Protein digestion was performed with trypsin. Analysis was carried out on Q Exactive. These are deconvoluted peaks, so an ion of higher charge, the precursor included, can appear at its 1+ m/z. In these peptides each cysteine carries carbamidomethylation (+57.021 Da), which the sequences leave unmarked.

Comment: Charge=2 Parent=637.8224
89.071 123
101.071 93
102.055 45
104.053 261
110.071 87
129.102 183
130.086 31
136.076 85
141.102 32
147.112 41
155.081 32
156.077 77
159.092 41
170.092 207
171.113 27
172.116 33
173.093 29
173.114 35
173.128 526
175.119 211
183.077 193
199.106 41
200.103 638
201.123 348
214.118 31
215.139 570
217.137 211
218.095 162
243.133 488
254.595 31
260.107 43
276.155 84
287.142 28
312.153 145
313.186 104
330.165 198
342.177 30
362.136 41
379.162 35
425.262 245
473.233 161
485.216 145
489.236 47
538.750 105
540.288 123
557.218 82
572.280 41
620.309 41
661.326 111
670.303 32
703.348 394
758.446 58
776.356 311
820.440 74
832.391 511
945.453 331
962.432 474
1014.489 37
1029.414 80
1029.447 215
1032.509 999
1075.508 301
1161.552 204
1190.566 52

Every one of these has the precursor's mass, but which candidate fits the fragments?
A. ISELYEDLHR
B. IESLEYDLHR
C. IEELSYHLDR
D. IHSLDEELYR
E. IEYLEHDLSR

It is B, IESLEYDLHR.

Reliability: 99%
Assigned peaks: y8 (1032.509) | a2 (215.139) | int SL-28 (173.128) | y6 (832.391) | b2 (243.133) | y5 (703.348) | int SL (201.123) | b8-18 (945.453) | y3 (425.262) | y1 (175.119) | y9 (1161.552) | b3 (330.165) | b3-18 (312.153) | y4 (540.288) | H immonium (110.071) | Y immonium (136.076) | E immonium (102.055) | y9-18^2 (572.280) | y8-18 (1014.489)